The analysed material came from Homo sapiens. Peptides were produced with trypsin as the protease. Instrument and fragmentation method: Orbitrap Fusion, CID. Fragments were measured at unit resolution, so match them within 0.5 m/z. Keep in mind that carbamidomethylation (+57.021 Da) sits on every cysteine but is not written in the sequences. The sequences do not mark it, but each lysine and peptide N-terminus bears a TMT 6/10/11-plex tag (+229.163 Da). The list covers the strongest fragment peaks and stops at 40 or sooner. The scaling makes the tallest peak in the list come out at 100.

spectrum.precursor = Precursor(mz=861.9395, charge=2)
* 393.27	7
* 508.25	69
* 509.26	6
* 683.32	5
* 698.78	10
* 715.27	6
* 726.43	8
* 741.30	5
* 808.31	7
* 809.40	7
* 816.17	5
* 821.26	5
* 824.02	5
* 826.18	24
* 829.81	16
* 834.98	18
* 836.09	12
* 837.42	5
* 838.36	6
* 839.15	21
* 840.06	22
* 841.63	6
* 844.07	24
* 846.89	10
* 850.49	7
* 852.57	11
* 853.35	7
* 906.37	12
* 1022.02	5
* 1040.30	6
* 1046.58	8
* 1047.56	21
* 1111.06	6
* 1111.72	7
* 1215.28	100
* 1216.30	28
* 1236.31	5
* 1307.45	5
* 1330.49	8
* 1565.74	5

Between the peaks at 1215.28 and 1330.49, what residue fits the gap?
Peak-to-peak difference 115.21; matches aspartate (D), residue mass 115.03.

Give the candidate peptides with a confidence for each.
YDPSCTSPVALQR
Match confidence: 0.99

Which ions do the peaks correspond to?
1215.28	y11
508.25	b2
1216.30	y11 M+1
852.57	b5
1330.49	y12
393.27	b1
509.26	b2 M+1
1040.30	b7
683.32	y6
1307.45	b10

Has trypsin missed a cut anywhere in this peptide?
No site was missed.